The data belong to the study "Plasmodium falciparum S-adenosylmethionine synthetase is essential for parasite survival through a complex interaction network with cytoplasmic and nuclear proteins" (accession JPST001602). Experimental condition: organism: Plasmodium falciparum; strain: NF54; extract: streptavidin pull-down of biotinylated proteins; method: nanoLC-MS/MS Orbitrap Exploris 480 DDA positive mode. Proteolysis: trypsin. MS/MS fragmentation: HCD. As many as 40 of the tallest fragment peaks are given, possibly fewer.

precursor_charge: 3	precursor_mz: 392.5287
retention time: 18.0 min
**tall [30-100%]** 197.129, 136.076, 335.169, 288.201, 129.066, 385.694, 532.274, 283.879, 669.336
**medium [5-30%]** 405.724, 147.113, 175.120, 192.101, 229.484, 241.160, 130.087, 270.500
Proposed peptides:
#1 EIYTHEDLR (secure, 99%)
Elemental formula: C51H78N14O18 | Share of listed intensity explained: 56% | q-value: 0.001 | Order taken from the database: E1-Y3, E6-D7
Fragment ions: 136.076 immonium Y, 175.120 y1, 288.201 y2, 335.169 y5²⁺, 385.694 y6²⁺, 532.274 y4, 669.336 y5